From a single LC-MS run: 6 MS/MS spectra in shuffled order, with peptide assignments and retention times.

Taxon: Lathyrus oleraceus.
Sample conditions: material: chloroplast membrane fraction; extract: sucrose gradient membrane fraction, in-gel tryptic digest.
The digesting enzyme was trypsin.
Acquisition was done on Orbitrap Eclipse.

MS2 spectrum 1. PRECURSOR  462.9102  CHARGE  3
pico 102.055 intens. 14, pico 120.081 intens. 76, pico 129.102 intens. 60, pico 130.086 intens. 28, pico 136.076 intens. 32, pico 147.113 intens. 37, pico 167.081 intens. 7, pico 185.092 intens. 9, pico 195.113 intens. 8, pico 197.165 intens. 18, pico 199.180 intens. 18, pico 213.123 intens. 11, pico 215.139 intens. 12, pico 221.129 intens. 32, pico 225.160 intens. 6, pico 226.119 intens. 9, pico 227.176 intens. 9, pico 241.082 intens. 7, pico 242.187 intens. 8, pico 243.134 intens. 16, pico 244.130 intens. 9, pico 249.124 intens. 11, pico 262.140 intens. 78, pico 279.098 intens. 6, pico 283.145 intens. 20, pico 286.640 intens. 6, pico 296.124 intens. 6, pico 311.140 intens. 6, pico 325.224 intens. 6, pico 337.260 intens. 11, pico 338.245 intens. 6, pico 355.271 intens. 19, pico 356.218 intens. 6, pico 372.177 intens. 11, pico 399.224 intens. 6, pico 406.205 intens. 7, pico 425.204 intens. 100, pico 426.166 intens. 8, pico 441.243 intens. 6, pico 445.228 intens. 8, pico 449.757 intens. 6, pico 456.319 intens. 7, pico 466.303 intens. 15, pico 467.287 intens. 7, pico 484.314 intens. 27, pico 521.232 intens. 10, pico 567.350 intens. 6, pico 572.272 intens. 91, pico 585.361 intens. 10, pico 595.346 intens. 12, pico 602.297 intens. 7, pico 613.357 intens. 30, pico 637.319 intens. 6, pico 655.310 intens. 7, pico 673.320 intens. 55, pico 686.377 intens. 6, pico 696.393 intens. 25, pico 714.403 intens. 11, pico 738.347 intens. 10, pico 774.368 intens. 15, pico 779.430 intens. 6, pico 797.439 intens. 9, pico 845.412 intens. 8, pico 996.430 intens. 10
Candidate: KLLEETTFYDK
Conf.: 99%
Other possibilities: nothing close
Assignments:
| m/z | ion |
|---|---|
| 425.20 | y3 |
| 572.27 | y4 |
| 262.14 | y2 |
| 120.08 | Imm-F |
| 129.10 | y1-18 |
| 673.32 | y5 |
| 147.11 | y1 |
| 136.08 | Imm-Y |
| 221.13 | internal-TF-28 |
| 613.36 | b5 |
| 130.09 | y1-17 |
| 484.31 | b4 |
| 696.39 | b6-18 |
| 283.15 | internal-FY-28 |
| 355.27 | b3 |
| 199.18 | internal-LL-28 |
| 243.13 | internal-LE |
| 774.37 | y6 |
| 466.30 | b4-18 |
| 102.06 | Imm-E |
| 595.35 | b5-18 |
| 215.14 | internal-LE-28 |
| 372.18 | internal-LEE |
| 337.26 | b3-18 |
| 714.40 | b6 |
| 249.12 | internal-TF |
| 585.36 | a5 |
| 797.44 | b7-18 |
| 244.13 | y2-18 |
| 227.18 | internal-LL |
| 426.17 | internal-FYD |
| 242.19 | b2 |
| 456.32 | a4 |
| 467.29 | b4-17 |
| 655.31 | y5-18 |
| 399.22 | b7-18^2 |
| 286.64 | y4^2 |
| 338.25 | b3-17 |
| 279.10 | internal-YD |
| 225.16 | b2-17 |
| 311.14 | internal-FY |
| 356.22 | internal-LLE |
Recorded at 47.4 min

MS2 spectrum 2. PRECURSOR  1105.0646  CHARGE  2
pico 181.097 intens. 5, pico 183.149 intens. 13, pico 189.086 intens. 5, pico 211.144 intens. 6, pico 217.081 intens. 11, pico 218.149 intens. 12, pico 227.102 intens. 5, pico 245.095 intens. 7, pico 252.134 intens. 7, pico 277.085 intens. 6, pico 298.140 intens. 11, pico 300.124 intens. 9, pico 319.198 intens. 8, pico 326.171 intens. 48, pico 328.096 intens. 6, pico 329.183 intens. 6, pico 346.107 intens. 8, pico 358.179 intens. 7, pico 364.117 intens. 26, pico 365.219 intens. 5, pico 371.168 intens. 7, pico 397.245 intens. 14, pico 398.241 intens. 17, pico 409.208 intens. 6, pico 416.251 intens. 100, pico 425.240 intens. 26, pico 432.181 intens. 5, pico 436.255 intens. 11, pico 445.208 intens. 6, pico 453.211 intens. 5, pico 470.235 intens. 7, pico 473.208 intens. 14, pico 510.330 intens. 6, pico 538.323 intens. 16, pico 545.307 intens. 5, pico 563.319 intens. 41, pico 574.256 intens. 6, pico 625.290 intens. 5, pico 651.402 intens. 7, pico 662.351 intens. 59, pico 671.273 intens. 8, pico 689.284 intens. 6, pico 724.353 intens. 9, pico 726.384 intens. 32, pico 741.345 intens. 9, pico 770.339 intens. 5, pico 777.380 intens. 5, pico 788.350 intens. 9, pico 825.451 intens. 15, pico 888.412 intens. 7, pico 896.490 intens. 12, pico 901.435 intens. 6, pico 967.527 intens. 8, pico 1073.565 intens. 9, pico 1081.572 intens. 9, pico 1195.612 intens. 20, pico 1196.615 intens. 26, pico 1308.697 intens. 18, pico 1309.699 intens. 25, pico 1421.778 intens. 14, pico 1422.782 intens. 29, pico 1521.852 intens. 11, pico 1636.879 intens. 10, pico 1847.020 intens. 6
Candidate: SEM[Oxidation]PLDVLINNAAVYFPTAK
Conf.: 99%
Other possibilities: nothing close
Assignments:
| m/z | ion |
|---|---|
| 416.25 | y4 |
| 326.17 | internal-PLD |
| 563.32 | y5 |
| 726.38 | y6 |
| 1196.62 | y11 M+1 |
| 364.12 | b3 |
| 425.24 | internal-PLDV |
| 1309.70 | y12 M+1 |
| 1195.61 | y11 |
| 1308.70 | y12 |
| 398.24 | y4-18 |
| 538.32 | internal-PLDVL |
| 825.45 | y7 |
| 1421.78 | y13 |
| 473.21 | internal-M[Oxidation]PLD |
| 183.15 | internal-PL-28 |
| 218.15 | y2 |
| 896.49 | y8 |
| 217.08 | b2 |
| 724.35 | b7-64 |
| 1081.57 | y10 |
| 788.35 | b7 |
| 671.27 | b6-18 |
| 967.53 | y9 |
| 346.11 | b3-18 |
| 319.20 | y3 |
| 371.17 | internal-NNAA |
| 358.18 | internal-M[Oxidation]PL |
| 245.10 | internal-M[Oxidation]P |
| 901.44 | b8 |
| 211.14 | internal-PL |
| 277.09 | internal-EM[Oxidation] |
| 689.28 | b6 |
| 574.26 | b5 |
| 770.34 | b7-18 |
| 189.09 | a2 |
| 545.31 | y5-18 |
Recorded at 111.8 min

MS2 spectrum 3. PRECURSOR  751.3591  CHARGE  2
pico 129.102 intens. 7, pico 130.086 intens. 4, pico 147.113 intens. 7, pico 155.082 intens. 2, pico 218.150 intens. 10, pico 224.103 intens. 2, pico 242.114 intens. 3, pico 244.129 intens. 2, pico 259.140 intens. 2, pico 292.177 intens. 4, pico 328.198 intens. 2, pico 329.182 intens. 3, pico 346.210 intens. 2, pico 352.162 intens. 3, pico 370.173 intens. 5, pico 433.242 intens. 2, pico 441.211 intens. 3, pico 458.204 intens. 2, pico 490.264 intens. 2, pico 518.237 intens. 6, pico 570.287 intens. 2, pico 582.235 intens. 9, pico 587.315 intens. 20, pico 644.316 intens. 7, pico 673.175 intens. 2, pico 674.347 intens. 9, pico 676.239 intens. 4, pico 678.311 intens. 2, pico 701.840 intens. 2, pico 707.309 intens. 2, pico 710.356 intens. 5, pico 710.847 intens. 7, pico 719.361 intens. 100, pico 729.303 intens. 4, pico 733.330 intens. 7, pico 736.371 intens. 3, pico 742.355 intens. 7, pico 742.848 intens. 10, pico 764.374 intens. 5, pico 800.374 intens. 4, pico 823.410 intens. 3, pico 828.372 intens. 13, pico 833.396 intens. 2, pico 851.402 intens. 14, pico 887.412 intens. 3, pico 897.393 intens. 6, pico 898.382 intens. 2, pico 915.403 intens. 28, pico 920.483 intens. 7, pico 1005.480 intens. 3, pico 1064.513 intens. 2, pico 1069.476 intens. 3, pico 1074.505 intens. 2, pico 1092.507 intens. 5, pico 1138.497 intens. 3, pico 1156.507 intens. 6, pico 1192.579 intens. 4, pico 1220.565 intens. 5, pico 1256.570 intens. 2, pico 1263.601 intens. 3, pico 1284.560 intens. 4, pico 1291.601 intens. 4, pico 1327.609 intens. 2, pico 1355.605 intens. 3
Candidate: RYM[Oxidation]DFVSPGSQAK
Conf.: 99%
Other possibilities: nothing close
Assignments:
| m/z | ion |
|---|---|
| 719.36 | p-64^2 |
| 915.40 | b7 |
| 587.32 | y6 |
| 851.40 | b7-64 |
| 828.37 | b6 |
| 742.85 | p-17^2 |
| 218.15 | y2 |
| 674.35 | y7 |
| 582.24 | b4 |
| 742.36 | p-18^2 |
| 147.11 | y1 |
| 129.10 | y1-18 |
| 920.48 | y9 |
| 1156.51 | b10 |
| 518.24 | b4-64 |
| 897.39 | b7-18 |
| 764.37 | b6-64 |
| 1092.51 | b10-64 |
| 370.17 | internal-PGSQ |
| 1220.57 | b11-64 |
| 1291.60 | b12-64 |
| 1284.56 | b11 |
| 130.09 | y1-17 |
| 292.18 | a2 |
| 729.30 | b5 |
| 800.37 | a6 |
| 1069.48 | b9 |
| 329.18 | y3-17 |
| 441.21 | internal-PGSQA |
| 1005.48 | b9-64 |
| 887.41 | a7 |
| 1138.50 | b10-18 |
| 1355.61 | b12 |
| 242.11 | internal-SPG |
| 346.21 | y3 |
| 433.24 | y4 |
| 155.08 | internal-PG |
| 328.20 | y3-18 |
| 678.31 | b12^2 |
| 1327.61 | y12-18 |
| 224.10 | internal-SPG-18 |
| 570.29 | y6-17 |
| 1256.57 | a11 |
| 898.38 | b7-17 |
| 458.20 | b7^2 |
| 490.26 | y5 |
Recorded at 25.9 min

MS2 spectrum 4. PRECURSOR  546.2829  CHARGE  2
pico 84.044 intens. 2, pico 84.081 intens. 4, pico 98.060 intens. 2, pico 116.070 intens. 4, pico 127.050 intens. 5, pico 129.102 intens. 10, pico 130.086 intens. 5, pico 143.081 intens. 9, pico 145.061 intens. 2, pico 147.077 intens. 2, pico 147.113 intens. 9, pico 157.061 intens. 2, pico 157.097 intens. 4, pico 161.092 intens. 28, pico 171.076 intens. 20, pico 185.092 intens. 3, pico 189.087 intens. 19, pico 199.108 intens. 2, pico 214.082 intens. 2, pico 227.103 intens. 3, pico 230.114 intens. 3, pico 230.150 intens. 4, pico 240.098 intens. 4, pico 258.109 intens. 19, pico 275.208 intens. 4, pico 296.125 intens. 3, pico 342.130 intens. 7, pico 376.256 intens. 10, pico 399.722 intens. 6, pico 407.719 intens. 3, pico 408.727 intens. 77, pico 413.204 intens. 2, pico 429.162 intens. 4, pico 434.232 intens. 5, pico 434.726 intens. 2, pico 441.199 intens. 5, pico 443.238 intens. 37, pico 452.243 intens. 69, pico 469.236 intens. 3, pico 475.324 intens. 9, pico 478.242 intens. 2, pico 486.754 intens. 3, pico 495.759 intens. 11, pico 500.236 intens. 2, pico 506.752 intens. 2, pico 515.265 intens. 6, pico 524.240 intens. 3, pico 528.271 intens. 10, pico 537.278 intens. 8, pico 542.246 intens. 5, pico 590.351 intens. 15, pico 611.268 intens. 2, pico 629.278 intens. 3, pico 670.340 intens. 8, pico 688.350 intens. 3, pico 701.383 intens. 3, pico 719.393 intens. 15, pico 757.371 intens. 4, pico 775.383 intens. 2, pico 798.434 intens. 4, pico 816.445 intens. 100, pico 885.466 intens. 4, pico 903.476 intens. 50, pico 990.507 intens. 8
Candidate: TSSPEDVTKK
Conf.: 99%
Other possibilities: nothing close
Assignments:
| m/z | ion |
|---|---|
| 816.45 | y7 |
| 408.73 | y7^2 |
| 452.24 | y8^2 |
| 903.48 | y8 |
| 443.24 | y8-18^2 |
| 161.09 | a2 |
| 171.08 | b2-18 |
| 189.09 | b2 |
| 258.11 | b3-18 |
| 590.35 | y5 |
| 719.39 | y6 |
| 495.76 | y9^2 |
| 129.10 | y1-18 |
| 376.26 | y3 |
| 475.32 | y4 |
| 147.11 | y1 |
| 990.51 | y9 |
| 537.28 | p-18^2 |
| 670.34 | internal-PEDVTK |
| 342.13 | internal-PED |
| 399.72 | y7-18^2 |
| 441.20 | internal-PEDV |
| 542.25 | internal-PEDVT |
| 130.09 | y1-17 |
| 275.21 | y2 |
| 157.10 | internal-SP-28 |
| 798.43 | y7-18 |
| 230.15 | internal-TK |
| 84.08 | Imm-K-17 |
| 429.16 | internal-SPED |
| 885.47 | y8-18 |
| 227.10 | internal-PE |
| 486.75 | y9-18^2 |
| 701.38 | y6-18 |
| 185.09 | internal-SP |
| 199.11 | internal-PE-28 |
| 84.04 | Imm-E-18 |
Recorded at 11.9 min

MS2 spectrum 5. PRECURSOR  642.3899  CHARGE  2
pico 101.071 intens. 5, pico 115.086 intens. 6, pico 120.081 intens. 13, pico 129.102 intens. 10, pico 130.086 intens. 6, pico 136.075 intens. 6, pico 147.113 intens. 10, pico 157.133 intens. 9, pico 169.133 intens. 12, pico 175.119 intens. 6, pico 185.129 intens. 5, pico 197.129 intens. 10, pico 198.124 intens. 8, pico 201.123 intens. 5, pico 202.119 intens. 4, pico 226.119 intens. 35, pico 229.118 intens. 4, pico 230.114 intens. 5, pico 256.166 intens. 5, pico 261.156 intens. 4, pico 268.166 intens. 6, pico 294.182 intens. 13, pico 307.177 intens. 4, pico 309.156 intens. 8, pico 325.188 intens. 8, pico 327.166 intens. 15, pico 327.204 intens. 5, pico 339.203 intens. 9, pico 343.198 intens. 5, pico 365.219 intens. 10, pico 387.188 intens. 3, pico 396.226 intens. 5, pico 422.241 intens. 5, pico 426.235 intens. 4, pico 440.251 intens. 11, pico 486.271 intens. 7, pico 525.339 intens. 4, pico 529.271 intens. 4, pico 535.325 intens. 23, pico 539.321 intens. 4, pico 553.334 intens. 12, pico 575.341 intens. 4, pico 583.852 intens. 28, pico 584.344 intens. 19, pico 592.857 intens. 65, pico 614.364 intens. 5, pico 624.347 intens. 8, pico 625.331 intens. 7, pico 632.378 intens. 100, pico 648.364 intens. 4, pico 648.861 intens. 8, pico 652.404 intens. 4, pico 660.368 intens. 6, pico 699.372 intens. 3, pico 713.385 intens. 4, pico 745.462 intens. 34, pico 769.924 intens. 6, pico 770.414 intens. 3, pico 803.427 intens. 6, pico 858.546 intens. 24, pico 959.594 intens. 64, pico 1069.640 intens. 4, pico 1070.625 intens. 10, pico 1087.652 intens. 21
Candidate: VPQTLLPGLAFK
Conf.: 99%
Other possibilities: nothing close
Assignments:
| m/z | ion |
|---|---|
| 632.38 | y6 |
| 592.86 | y11^2 |
| 959.59 | y9 |
| 226.12 | internal-PQ |
| 745.46 | y7 |
| 583.85 | y11-18^2 |
| 858.55 | y8 |
| 535.33 | y5 |
| 1087.65 | y10 |
| 584.34 | y11-17^2 |
| 327.17 | internal-PQT |
| 120.08 | Imm-F |
| 294.18 | y2 |
| 169.13 | a2 |
| 553.33 | internal-PQTLL |
| 440.25 | internal-PQTL |
| 1070.63 | y10-17 |
| 365.22 | y3 |
| 147.11 | y1 |
| 129.10 | y1-18 |
| 197.13 | b2 |
| 339.20 | internal-PGLA |
| 157.13 | internal-LA-28 |
| 198.12 | internal-PQ-28 |
| 325.19 | b3 |
| 309.16 | internal-PQT-18 |
| 486.27 | internal-PGLAF |
| 130.09 | y1-17 |
| 268.17 | internal-LPG |
| 343.20 | internal-QTL |
| 230.11 | internal-QT |
| 101.07 | Imm-Q |
| 185.13 | internal-LA |
| 652.40 | b6 |
| 539.32 | b5 |
| 1069.64 | y10-18 |
| 426.24 | b4 |
| 202.12 | internal-QT-28 |
| 307.18 | b3-18 |
Recorded at 86.5 min

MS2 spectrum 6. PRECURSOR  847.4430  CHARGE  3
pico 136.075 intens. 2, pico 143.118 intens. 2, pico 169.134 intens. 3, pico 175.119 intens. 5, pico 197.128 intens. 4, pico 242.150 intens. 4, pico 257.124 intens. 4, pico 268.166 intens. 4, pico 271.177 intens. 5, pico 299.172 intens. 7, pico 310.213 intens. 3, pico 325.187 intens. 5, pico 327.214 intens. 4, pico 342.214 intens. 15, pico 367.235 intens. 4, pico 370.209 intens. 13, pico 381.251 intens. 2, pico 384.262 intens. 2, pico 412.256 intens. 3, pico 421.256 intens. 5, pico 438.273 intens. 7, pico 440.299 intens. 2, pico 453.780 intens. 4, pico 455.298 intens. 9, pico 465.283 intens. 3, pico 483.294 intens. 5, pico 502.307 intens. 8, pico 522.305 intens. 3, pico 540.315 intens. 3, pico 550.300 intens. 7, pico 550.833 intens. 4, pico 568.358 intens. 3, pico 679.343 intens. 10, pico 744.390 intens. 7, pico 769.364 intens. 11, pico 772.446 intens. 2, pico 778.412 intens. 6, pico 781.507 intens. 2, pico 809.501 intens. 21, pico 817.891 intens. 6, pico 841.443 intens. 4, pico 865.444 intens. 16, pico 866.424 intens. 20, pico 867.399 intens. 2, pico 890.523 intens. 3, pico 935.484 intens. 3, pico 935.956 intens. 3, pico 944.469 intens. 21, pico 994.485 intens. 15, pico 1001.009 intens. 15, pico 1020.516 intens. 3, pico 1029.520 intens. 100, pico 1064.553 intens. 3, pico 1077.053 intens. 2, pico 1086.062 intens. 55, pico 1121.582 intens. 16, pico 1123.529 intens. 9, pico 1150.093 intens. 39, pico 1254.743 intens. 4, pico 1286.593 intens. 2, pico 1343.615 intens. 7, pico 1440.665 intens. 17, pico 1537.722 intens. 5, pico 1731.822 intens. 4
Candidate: AGLGALGIRPPPPGYEESVEEFVR
Conf.: 99%
Other possibilities: nothing close
Assignments:
| m/z | ion |
|---|---|
| 1029.52 | y18^2 |
| 1086.06 | y19^2 |
| 1150.09 | y21^2 |
| 944.47 | y16^2 |
| 809.50 | b9 |
| 866.42 | y15^2 |
| 1440.67 | y12 |
| 1121.58 | y20^2 |
| 865.44 | y7 |
| 994.49 | y8 |
| 342.21 | a5 |
| 1001.01 | y17^2 |
| 370.21 | b5 |
| 769.36 | y13^2 |
| 679.34 | y5 |
| 1123.53 | y9 |
| 455.30 | a6 |
| 502.31 | b11^2 |
| 299.17 | b4 |
| 550.30 | y4 |
| 1343.62 | y11 |
| 817.89 | y14^2 |
| 778.41 | y6 |
| 1537.72 | y13 |
| 483.29 | b6 |
| 421.26 | y3 |
| 271.18 | a4 |
| 175.12 | y1 |
| 550.83 | b12^2 |
| 841.44 | p-18^3 |
| 453.78 | b10^2 |
| 242.15 | b3 |
| 1731.82 | y15 |
| 327.21 | internal-GIR |
| 1254.74 | b14 |
| 465.28 | b6-18 |
| 522.31 | b7-18 |
| 540.32 | b7 |
| 1020.52 | y18-18^2 |
| 935.96 | y16-17^2 |
| 440.30 | internal-LGIR |
| 136.08 | Imm-Y |
| 1286.59 | y10 |
| 781.51 | a9 |
| 1077.05 | y19-18^2 |
Recorded at 90.3 min